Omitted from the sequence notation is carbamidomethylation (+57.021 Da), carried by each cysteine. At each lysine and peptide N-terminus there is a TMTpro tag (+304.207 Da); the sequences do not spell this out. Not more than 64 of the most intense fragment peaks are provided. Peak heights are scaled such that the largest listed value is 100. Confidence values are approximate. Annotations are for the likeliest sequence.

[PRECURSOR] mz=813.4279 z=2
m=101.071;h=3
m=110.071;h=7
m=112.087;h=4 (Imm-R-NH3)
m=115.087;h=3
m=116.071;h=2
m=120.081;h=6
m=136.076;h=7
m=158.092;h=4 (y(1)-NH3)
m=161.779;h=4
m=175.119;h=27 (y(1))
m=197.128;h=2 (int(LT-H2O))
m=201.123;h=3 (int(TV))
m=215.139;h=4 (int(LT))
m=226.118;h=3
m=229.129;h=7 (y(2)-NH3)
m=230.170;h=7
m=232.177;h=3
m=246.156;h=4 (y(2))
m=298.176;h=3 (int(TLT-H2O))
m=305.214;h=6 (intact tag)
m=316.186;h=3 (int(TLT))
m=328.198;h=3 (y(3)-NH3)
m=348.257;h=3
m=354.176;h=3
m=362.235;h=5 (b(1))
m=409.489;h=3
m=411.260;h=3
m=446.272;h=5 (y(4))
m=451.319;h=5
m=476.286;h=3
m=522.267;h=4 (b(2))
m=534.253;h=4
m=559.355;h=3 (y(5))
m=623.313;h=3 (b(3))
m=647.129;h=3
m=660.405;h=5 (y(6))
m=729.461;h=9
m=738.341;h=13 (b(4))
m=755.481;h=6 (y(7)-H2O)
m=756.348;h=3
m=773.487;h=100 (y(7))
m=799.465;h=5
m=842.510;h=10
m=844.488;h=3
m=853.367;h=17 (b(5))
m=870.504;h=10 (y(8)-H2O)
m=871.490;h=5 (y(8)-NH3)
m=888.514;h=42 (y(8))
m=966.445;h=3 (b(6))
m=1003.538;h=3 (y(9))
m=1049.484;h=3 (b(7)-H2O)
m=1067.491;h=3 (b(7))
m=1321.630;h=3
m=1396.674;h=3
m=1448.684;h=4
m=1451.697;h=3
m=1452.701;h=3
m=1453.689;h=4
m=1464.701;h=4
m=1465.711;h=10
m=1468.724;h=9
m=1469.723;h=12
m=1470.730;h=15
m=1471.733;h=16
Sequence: GCTDN[Deamidated]LTLTVAR, 99%
Chemical formula: C61[13C]7H117N17[15N]2O24S | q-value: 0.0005 | Protein match: PDZ and LIM domain protein 1 (PDLIM1, O00151) | Residues: 72-83 | Residues whose order the peaks leave open: T9-V10

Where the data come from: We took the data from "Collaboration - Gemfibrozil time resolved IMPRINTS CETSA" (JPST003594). The material is from Homo sapiens. The sample: strain: PC3; fraction: 5. The peptides come from proteins digested with trypsin. The fragmentation method was HCD, and the measurements were made on Q Exactive.